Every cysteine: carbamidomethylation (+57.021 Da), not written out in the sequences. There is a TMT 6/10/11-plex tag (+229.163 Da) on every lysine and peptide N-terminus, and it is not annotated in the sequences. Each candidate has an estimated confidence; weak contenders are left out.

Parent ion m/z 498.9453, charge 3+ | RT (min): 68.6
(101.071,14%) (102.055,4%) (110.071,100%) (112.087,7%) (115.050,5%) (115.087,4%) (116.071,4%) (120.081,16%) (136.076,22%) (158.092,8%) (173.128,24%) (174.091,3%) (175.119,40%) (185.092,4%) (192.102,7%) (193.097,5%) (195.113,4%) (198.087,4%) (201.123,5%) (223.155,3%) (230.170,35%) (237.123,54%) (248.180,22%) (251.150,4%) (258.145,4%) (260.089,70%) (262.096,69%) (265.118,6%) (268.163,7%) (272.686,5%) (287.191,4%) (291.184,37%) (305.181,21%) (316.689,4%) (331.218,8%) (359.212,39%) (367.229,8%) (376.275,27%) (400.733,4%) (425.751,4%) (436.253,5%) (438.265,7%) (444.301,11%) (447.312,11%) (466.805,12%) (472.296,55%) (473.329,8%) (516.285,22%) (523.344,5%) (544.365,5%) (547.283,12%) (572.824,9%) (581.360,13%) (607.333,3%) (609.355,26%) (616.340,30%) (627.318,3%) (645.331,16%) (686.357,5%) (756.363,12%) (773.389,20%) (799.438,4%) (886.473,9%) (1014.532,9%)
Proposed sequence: ELHLQENNIR (99%)
Mods: only the fixed ones | Theoretical neutral mass: 1493.8153 Da | Mass error: -0.8 ppm | Intensity explained: 45% | Backbone bonds with an ion: 7 of 9 | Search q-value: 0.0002 | From protein: Leucine-rich repeat transmembrane protein FLRT3 (Flrt3, Q8BGT1) | Location: 108-117 | Precursor neutral mass: 1493.814 Da
Identified fragments:
- 110.071: immonium H
- 472.296: b2
- 175.119: y1
- 359.212: b1
- 230.170: tag ion
- 609.355: b3
- 516.285: y4
- 305.181: b3++
- 773.389: y6
- 645.331: y5
- 101.071: immonium Q
- 581.360: a3
- 756.363: y6-NH3
- 444.301: a2
- 886.473: y7
- 158.092: y1-NH3
- 331.218: a1
- 112.087: immonium R-NH3
- 425.751: b5++
- 102.055: immonium E
- 627.318: y5-H2O

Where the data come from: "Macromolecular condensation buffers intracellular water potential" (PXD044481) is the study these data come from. Sample species: Mus musculus. Primary mouse lung fibroblasts were adapted for two weeks to different temperatures and medium osmolarities to study proteome and phosphoproteome adaptation to changes in water potential. Ten samples (five conditions in duplicate) were TMT-labelled, pooled and fractionated. Sample details: material: primary lung fibroblasts; tmt channels: control, hypoosmotic, hyperosmotic, low temperature, high temperature (duplicates) mixed in one run. Proteolysis: trypsin. Instrument: Q Exactive, HCD.